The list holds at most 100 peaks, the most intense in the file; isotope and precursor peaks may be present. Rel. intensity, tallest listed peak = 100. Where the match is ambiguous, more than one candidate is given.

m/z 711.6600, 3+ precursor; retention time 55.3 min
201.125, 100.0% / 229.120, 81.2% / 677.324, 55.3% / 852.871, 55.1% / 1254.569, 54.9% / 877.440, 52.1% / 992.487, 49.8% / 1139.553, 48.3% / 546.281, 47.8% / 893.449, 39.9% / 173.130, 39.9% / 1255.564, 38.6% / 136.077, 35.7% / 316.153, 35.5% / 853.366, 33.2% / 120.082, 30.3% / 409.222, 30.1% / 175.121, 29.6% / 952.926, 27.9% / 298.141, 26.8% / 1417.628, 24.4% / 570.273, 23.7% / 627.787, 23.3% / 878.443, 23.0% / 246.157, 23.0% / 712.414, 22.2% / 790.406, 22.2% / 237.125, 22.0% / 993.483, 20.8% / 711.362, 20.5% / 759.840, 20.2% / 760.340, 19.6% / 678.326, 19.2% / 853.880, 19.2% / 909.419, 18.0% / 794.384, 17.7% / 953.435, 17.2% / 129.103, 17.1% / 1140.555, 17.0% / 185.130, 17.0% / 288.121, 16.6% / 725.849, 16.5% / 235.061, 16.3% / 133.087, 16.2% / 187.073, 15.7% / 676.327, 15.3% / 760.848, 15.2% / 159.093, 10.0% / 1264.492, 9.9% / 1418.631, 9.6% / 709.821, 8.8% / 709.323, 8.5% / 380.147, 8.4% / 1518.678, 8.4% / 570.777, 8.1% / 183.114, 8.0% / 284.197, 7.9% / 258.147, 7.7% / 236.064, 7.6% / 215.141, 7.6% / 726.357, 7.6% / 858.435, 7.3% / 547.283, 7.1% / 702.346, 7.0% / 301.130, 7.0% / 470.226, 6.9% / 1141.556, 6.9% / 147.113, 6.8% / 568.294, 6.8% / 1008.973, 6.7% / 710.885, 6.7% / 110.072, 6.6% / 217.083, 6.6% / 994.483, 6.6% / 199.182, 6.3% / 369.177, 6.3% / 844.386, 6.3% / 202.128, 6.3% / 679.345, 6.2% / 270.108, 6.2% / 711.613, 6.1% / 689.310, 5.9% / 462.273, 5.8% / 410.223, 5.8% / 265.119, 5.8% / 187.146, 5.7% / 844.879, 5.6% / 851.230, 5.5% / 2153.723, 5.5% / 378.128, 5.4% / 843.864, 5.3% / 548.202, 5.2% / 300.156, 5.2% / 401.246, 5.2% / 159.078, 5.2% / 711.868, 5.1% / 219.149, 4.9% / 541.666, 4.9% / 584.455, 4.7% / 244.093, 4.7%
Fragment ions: y1 +R at 175.121, y2 +A at 246.157, y3 +Y at 409.222, y4 +H at 546.281, y5 +M at 677.324, y6 +I at 790.406, y7 +S at 877.440, y9^2+ +FD at 570.273, y10 +D at 1254.569, y10^2+ at 627.787, y11 +Y at 1417.628, y11^2+ at 709.323, y12 +T at 1518.678, y12^2+ at 759.840, y14^2+ +GE at 852.871, y15^2+ +L at 909.419, y16^2+ +S at 952.926, b2 +VE at 229.120, b3 +S at 316.153, y14-18^2+ at 843.864, b3-18 at 298.141, a2 at 201.125, int GE-28 at 159.078, int GE at 187.073, int ES at 217.083, int TY-28 at 237.125, int SLG at 258.147, int TY at 265.119, int GET at 288.121, int LGE at 300.156, int HY at 301.130, int TYD at 380.147, imm. H at 110.072, imm. F at 120.082, imm. Y at 136.077, a2 13C at 202.128, y3 13C at 410.223, y4 13C at 547.283, y9^2+ 13C at 570.777, y5 13C at 678.326, y11^2+ 13C at 709.821, y12^2+ 13C at 760.340, y12^2+ 13C2 at 760.848, y14^2+ 13C at 853.366, y7 13C at 878.443, y16^2+ 13C at 953.435, y10 13C at 1255.564, y11 13C at 1418.631
Peptide matches:
- VESLGETYDFDSIMHYAR 99%
Modifications: none
Elemental formula: C94H137N23O32S
Monoisotopic mass: 2131.9521 Da
Error: +2.9 ppm
Taxon: Homo sapiens
Precursor neutral mass: 2131.958 Da
Stretches of unproven order: V1-E2, G5-E6, F10-D11

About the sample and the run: Sample source (organism): Homo sapiens. Ion dissociation was performed by HCD.